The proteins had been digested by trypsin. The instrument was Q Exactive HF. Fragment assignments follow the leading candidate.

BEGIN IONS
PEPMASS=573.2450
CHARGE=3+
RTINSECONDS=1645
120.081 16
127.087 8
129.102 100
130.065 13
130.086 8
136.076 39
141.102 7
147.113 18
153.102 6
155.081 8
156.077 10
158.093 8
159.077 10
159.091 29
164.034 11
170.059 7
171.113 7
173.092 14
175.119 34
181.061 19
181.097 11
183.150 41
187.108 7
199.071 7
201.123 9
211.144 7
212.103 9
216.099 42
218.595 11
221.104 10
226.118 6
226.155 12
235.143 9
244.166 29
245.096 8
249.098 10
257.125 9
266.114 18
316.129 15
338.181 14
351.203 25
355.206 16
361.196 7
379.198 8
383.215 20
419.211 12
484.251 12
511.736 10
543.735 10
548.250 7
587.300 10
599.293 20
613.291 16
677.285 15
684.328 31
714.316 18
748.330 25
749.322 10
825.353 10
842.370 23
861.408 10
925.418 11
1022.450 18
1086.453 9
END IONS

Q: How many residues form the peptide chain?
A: Residue count: 14.

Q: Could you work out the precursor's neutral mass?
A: M = (m/z − 1.00728) × 3 = 1716.713 Da.

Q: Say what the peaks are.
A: [(175.12, "y1 +R"), (383.22, "y3 +HA"), (599.29, "y5 +SE"), (714.32, "y6 +D"), (842.37, "y7 +Q"), (1086.45, "y9 +PM(+15.99)"), (543.74, "y9^2"), (216.10, "b2 +SQ"), (158.09, "y1-NH3"), (825.35, "y7-NH3"), (925.42, "y8-CH4SO"), (511.74, "y9-CH4SO^2"), (199.07, "b2-NH3"), (159.09, "W immonium")]

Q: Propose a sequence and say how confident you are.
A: SQWETPM(+15.99)QDSEHAR
ID confidence: firm

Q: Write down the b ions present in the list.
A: b2.

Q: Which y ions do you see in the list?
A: y1, y3, y5, y6, y7 and y9.

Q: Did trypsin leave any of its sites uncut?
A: No.